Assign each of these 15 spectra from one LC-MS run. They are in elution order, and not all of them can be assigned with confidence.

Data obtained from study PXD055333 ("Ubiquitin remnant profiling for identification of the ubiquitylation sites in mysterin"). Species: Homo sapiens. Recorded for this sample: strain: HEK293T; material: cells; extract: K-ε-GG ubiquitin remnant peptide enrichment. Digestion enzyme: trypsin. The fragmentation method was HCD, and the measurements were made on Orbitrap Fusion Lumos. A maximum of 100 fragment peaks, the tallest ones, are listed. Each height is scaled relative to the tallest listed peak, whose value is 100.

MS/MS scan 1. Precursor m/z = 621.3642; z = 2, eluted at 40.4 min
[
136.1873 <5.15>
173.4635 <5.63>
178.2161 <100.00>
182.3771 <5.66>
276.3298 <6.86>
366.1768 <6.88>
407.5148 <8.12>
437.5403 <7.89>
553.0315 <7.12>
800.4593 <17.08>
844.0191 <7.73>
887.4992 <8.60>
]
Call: LIQSPVTNK[+114.0429]K, probability 0.55; LIQSPVTNKK[+114.0429], probability 0.05
The peaks do not settle the modification site.
Assigned peaks for the leading candidate:
mz,ion
800.4593,y6
887.4992,y7

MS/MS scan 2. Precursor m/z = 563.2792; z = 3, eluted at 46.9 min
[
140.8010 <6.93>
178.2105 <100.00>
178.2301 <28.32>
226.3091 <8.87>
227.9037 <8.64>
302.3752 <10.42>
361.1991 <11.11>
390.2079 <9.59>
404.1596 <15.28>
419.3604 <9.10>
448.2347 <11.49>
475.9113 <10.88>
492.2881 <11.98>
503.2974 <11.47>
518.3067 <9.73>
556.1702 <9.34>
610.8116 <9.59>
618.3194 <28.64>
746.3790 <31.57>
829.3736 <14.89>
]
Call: AK[+114.0429]EEQELQDIQSR, probability 0.90
Assigned peaks:
mz,ion
746.3790,y6
618.3194,y5
829.3736,b6
503.2974,y4
390.2079,y3

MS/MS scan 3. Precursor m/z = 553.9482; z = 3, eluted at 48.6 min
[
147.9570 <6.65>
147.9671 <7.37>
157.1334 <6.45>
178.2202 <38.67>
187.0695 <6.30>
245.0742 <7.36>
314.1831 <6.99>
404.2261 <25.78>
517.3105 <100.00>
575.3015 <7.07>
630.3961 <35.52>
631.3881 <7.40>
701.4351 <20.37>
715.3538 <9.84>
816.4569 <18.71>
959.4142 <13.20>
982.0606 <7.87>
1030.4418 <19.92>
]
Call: AK[+114.0429]TDAGGEDAILQTR, probability 0.90
Assigned peaks:
mz,ion
517.3105,y4
630.3961,y5
404.2261,y3
701.4351,y6
1030.4418,b10
816.4569,y7
959.4142,b9
314.1831,b2

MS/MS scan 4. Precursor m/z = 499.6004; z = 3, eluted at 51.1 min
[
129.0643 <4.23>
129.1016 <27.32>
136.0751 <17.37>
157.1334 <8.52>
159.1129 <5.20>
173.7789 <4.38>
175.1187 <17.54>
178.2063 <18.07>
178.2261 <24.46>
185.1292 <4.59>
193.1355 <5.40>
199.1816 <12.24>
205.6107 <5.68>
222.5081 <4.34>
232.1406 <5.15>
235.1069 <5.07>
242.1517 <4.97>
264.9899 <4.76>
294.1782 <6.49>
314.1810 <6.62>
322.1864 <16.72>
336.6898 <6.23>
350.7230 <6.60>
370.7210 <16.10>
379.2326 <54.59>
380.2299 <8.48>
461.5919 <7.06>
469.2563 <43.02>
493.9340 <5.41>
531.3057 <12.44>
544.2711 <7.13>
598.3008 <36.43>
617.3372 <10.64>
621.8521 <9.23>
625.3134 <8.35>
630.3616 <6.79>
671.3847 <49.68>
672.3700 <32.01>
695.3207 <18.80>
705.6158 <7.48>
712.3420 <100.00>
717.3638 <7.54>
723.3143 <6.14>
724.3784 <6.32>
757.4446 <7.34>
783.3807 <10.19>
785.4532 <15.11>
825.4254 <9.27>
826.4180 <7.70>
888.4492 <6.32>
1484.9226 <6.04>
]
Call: KTEK[+114.0429]AINEFFR, probability 0.95
Assigned peaks:
mz,ion
712.3420,y5
469.2563,y3
598.3008,y4
672.3700,b5
695.3207,y5-NH3
175.1187,y1
322.1864,y2
785.4532,b6
825.4254,y6
157.1334,internal AI-CO
625.3134,y9-H2O^2
544.2711,internal TEK[+114.0429]A
314.1810,internal K[+114.0429]A
336.6898,b5^2
185.1292,internal AI

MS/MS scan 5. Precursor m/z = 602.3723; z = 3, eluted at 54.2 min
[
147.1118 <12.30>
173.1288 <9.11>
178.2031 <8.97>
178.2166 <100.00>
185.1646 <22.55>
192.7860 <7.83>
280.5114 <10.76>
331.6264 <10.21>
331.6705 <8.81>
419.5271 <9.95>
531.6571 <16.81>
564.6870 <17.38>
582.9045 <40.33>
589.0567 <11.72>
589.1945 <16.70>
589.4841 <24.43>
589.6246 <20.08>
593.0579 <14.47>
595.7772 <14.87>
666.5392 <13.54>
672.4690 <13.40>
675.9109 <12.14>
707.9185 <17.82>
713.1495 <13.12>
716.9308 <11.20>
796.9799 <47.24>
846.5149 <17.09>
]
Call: IVK[+114.0429]ANKLDHVVTIIK, probability 0.85
Assigned peaks:
mz,ion
796.9799,y13^2
185.1646,a2
707.9185,b12-H2O^2
846.5149,y14^2
531.6571,y13^3
672.4690,y6
147.1118,y1
675.9109,y12^2

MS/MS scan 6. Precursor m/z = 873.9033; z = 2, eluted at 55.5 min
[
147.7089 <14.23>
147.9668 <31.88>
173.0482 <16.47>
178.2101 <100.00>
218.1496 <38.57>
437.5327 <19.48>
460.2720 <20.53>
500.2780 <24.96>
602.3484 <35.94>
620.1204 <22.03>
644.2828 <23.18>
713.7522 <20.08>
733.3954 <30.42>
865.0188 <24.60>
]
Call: [+42.0106]-AENGDNEK[+114.0429]MAALEAK, probability 0.90
Assigned peaks:
mz,ion
218.1496,y2
602.3484,y6
733.3954,y7
460.2720,y4

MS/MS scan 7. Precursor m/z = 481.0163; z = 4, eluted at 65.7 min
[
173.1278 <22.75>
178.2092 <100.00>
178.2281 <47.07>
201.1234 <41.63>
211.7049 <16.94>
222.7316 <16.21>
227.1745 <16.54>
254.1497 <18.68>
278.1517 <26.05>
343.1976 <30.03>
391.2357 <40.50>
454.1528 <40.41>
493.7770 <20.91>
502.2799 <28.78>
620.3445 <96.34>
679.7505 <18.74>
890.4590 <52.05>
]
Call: K[+114.0429]ATEGKTSLSALTQLMK, probability 0.35; KATEGK[+114.0429]TSLSALTQLMK, probability 0.25
The peaks do not settle the modification site.
Assigned peaks for the leading candidate:
mz,ion
620.3445,y5
391.2357,y3
343.1976,internal LTQ
278.1517,y2

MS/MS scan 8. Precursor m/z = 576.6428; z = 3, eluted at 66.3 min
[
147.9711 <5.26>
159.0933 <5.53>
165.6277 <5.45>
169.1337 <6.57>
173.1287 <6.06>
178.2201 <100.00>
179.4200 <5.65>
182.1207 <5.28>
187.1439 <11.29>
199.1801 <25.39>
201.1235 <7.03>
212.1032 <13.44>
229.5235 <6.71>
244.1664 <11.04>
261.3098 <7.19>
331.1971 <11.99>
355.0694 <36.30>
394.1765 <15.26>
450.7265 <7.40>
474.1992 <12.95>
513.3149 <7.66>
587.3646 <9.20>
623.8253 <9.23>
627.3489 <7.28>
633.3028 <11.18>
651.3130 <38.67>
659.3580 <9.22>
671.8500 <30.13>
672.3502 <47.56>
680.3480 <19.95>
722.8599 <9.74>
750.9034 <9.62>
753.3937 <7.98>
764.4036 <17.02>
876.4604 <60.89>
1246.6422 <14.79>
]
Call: NPEVGLK[+114.0429]PVWYSPK, probability 0.90
Assigned peaks:
mz,ion
876.4604,y7
680.3480,y5
212.1032,b2
331.1971,y3
244.1664,y2
159.0933,imm W

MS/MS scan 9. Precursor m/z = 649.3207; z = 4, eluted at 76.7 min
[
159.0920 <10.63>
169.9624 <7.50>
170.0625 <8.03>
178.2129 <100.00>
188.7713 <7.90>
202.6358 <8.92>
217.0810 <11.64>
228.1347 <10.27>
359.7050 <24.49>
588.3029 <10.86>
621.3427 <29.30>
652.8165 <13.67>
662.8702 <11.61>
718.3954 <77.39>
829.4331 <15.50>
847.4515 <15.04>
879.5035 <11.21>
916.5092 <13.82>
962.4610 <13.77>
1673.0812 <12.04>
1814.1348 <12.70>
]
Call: WGK[+114.0429]EKFEGVELNTDEPPMVFK, probability 0.45; WGKEK[+114.0429]FEGVELNTDEPPMVFK, probability 0.45
The peaks do not settle the modification site.
Assigned peaks for the leading candidate:
mz,ion
718.3954,y6
621.3427,y5
359.7050,y6^2
829.4331,y7-H2O
847.4515,y7
962.4610,y8
652.8165,b10^2
217.0810,internal TD
588.3029,b9^2
159.0920,imm W
228.1347,internal LN

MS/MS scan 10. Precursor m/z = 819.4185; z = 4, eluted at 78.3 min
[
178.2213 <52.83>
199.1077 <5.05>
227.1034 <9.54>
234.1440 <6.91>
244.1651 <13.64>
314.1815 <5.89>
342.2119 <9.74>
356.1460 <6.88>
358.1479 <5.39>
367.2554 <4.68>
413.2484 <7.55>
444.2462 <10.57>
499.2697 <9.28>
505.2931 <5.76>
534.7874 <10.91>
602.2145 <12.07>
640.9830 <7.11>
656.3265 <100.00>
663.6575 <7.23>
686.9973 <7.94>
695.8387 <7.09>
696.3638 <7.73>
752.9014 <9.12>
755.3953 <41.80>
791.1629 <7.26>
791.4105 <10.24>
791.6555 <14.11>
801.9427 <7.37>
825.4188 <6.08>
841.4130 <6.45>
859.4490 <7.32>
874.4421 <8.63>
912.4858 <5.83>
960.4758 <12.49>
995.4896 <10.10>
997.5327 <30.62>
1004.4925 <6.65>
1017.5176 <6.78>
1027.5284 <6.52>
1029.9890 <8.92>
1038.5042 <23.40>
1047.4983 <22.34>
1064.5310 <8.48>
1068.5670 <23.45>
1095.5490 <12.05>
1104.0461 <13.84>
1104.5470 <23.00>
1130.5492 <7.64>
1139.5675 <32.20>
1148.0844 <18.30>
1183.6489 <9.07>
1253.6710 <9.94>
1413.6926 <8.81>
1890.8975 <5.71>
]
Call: PEEMDKPLISLHLVDSDSSLAK[+114.0429]VPDEAPK, probability 0.90
Assigned peaks:
mz,ion
656.3265,y6
755.3953,y7
1139.5675,b21^2
997.5327,y8
1068.5670,y9
1038.5042,b19-H2O^2
1104.5470,b20^2 M+1
1047.4983,b19^2
1104.0461,b20^2
244.1651,y2
960.4758,b17^2
602.2145,b5
1095.5490,b20-NH3^2
534.7874,y9^2
444.2462,y4
995.4896,b18-NH3^2
342.2119,internal K[+114.0429]V
227.1034,b2
499.2697,y8^2
413.2484,internal AK[+114.0429]V
801.9427,b14^2
859.4490,b15^2
356.1460,b3
314.1815,internal AK[+114.0429]
199.1077,a2

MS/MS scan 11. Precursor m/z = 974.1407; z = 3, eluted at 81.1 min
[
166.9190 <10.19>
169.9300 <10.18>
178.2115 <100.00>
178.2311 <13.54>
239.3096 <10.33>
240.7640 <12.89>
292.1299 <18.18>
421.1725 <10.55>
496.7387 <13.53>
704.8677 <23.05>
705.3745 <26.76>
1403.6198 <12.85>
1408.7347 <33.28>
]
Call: YQEYTNELQETLPQK[+114.0429]MFTASSGIK, probability 0.45; YQEYTNELQETLPQKMFTASSGIK[+114.0429], probability 0.10
The peaks do not settle the modification site.
Assigned peaks for the leading candidate:
mz,ion
1408.7347,y12
705.3745,y12^2 M+1
704.8677,y12^2
292.1299,b2
421.1725,b3

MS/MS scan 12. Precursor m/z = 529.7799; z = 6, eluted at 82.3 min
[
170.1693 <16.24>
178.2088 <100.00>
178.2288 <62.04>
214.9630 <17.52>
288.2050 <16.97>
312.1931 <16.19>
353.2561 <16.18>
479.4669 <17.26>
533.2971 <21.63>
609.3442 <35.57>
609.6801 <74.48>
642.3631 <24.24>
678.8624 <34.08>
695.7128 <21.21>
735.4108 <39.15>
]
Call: K[+114.0429]QQAKFDEC[+57.0215]VLDKLGWVRPDLGELSK, probability 0.20; KQQAK[+114.0429]FDEC[+57.0215]VLDKLGWVRPDLGELSK, probability 0.20; KQQAKFDEC[+57.0215]VLDK[+114.0429]LGWVRPDLGELSK, probability 0.15
The peaks do not settle the modification site.
Assigned peaks for the leading candidate:
mz,ion
609.6801,y16^3 M+1
735.4108,y13^2
609.3442,y16^3
678.8624,y12^2
642.3631,y17^3
533.2971,y5
695.7128,y18^3

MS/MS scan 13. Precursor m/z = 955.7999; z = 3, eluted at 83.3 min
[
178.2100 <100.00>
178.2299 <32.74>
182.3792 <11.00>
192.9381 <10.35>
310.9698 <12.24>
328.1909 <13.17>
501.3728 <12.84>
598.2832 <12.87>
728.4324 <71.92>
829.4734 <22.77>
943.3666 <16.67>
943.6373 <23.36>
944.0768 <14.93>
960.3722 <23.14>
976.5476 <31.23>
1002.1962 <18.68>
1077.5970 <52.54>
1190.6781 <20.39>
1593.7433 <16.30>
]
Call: DLC[+57.0215]DGQLEGAEIGSTEITFTPEK[+114.0429]IK, probability 0.55
Assigned peaks:
mz,ion
728.4324,y5
1077.5970,y8
976.5476,y7
829.4734,y6
1190.6781,y9

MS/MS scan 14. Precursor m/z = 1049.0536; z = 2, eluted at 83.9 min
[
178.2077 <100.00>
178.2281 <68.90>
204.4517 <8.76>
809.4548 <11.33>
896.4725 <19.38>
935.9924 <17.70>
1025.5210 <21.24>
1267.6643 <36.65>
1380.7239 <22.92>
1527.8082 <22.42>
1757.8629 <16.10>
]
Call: LNLGGDFIK[+114.0429]ESTATTFLR, probability 0.90
Assigned peaks:
mz,ion
1267.6643,y10
1380.7239,y11
1527.8082,y12
1025.5210,y9
896.4725,y8
809.4548,y7

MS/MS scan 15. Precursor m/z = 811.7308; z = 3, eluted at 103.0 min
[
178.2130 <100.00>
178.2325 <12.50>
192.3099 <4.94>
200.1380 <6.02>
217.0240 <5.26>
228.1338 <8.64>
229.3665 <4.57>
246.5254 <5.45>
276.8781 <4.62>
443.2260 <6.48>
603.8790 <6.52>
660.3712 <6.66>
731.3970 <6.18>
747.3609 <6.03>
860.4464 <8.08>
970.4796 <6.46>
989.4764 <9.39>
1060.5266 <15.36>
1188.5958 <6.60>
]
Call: NLDVMK[+114.0429]EAMVQAEEAAAEITR, probability 0.90
Assigned peaks:
mz,ion
1060.5266,y10
989.4764,y9
228.1338,b2
860.4464,y8
660.3712,y6
1188.5958,y11
443.2260,internal K[+114.0429]EA
731.3970,y7
200.1380,a2